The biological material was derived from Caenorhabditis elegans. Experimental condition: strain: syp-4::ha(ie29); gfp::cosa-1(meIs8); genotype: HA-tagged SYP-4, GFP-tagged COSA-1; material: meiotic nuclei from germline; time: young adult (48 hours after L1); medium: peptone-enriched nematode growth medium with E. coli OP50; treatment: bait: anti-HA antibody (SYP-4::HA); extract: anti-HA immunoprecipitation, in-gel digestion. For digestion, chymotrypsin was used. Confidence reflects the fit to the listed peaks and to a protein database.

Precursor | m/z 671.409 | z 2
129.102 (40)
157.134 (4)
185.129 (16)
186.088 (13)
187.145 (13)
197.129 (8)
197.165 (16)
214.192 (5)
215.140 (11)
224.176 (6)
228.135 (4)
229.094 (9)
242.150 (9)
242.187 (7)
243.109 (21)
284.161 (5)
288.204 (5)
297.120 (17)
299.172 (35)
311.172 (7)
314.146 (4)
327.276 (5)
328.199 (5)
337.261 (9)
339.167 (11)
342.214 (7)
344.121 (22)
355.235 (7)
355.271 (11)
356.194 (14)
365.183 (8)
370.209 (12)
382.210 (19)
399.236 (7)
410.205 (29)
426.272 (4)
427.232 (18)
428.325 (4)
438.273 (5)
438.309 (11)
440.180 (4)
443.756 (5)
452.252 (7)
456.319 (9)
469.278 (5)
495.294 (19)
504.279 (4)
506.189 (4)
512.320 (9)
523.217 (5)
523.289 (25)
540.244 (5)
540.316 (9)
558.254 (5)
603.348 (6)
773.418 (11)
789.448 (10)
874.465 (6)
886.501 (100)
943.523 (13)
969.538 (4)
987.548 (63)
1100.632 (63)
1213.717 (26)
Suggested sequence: KLITPSVVSERL (99%)
PTMs: none | Formula: C60H108N16O18 | Taxon: Caenorhabditis elegans | Order not fixed by the main ion series: S6-V7, S9-E10, R11-L12
Fragment ions: 187.145 IT-CO internal; 197.129 IT-H2O internal; 214.192 a2; 215.140 IT internal; 224.176 b2-H2O; 242.187 b2; 284.161 PSV internal; 288.204 y2; 327.276 a3; 337.261 b3-H2O; 355.271 b3; 399.236 y3-H2O; 428.325 a4; 438.309 b4-H2O; 443.756 y8^2; 456.319 b4; 504.279 y4; 603.348 y5; 789.448 y7; 886.501 y8; 969.538 y9-H2O; 987.548 y9; 1100.632 y10; 1213.717 y11